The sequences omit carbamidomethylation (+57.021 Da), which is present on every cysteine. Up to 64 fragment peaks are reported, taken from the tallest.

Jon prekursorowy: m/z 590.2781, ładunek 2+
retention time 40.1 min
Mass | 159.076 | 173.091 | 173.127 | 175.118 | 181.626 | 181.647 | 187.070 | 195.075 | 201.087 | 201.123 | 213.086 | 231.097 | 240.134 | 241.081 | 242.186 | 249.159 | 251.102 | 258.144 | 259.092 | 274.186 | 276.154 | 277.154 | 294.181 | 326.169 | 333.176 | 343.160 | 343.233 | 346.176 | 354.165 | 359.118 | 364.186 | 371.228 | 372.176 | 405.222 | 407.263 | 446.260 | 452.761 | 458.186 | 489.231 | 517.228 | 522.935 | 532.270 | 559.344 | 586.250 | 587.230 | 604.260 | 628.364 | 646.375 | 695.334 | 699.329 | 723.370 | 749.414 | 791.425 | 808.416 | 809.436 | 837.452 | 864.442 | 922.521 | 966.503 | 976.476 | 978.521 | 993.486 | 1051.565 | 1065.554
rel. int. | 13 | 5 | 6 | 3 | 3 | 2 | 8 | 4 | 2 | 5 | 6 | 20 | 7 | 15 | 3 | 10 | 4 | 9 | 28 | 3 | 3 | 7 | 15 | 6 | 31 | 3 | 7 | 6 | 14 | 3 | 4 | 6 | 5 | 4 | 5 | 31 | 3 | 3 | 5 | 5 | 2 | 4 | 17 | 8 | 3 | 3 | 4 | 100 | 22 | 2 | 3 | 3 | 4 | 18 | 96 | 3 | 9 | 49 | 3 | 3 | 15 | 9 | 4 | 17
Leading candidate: DAEDNEVIKF
Est. probability: 0.80
Close rivals: another sequence or form 0.20
Precursor neutral mass: 1178.542 Da
Fragment annotation: 294.18 is y2, 407.26 is y3, 749.41 is y6, 864.44 is y7, 993.49 is y8, 187.07 is b2, 277.15 is y2-NH3, 159.08 is a2

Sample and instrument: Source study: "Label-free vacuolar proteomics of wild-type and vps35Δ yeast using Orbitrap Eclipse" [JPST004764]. Sample: Saccharomyces cerevisiae. Protein digestion was performed with trypsin. These are HCD spectra acquired on Orbitrap Eclipse.